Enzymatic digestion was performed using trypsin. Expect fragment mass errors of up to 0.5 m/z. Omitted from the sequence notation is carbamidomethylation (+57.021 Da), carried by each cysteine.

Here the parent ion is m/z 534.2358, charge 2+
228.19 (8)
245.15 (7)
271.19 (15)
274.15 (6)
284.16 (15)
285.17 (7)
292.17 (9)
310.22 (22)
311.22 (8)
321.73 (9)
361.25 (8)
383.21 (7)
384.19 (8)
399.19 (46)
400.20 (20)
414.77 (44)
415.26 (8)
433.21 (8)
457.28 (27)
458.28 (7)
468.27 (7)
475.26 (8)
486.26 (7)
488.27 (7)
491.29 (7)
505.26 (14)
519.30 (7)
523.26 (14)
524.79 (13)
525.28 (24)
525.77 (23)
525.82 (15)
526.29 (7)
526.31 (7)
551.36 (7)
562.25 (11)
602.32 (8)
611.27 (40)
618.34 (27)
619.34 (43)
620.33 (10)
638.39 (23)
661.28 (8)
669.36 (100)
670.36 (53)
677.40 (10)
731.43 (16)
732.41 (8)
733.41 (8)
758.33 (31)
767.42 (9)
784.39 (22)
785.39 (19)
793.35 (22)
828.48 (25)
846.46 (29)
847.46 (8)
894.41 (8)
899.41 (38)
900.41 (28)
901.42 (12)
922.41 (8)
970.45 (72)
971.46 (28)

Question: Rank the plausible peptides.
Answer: PADDPDFYK
Confidence: firm

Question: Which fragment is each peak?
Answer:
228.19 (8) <?>
245.15 (7) <?>
271.19 (15) <?>
274.15 (6) <?>
284.16 (15) <b3>
285.17 (7) <?>
292.17 (9) <y2-18>
310.22 (22) <y2>
311.22 (8) <?>
321.73 (9) <?>
361.25 (8) <?>
383.21 (7) <?>
384.19 (8) <?>
399.19 (46) <b4>
400.20 (20) <?>
414.77 (44) <?>
415.26 (8) <?>
433.21 (8) <?>
457.28 (27) <y3>
458.28 (7) <y3+i>
468.27 (7) <a5>
475.26 (8) <?>
486.26 (7) <?>
488.27 (7) <?>
491.29 (7) <?>
505.26 (14) <?>
519.30 (7) <?>
523.26 (14) <?>
524.79 (13) <?>
525.28 (24) <p-18(2+)>
525.77 (23) <?>
525.82 (15) <?>
526.29 (7) <?>
526.31 (7) <?>
551.36 (7) <?>
562.25 (11) <?>
602.32 (8) <?>
611.27 (40) <b6>
618.34 (27) <?>
619.34 (43) <?>
620.33 (10) <?>
638.39 (23) <?>
661.28 (8) <?>
669.36 (100) <y5>
670.36 (53) <y5+i>
677.40 (10) <?>
731.43 (16) <?>
732.41 (8) <?>
733.41 (8) <?>
758.33 (31) <b7>
767.42 (9) <?>
784.39 (22) <y6>
785.39 (19) <?>
793.35 (22) <?>
828.48 (25) <?>
846.46 (29) <?>
847.46 (8) <?>
894.41 (8) <?>
899.41 (38) <y7>
900.41 (28) <y7+i>
901.42 (12) <?>
922.41 (8) <?>
970.45 (72) <y8>
971.46 (28) <y8+i>

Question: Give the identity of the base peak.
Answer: That's y5 at m/z 669.36, in other words the last 5 residues (PDFYK), charge 1+.

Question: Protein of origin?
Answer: Carboxypeptidase S (CPS1, P27614), residues 111 to 119.

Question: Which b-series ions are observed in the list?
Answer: b3, b4, b6 and b7.

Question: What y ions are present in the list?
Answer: y2, y3, y5, y6, y7 and y8.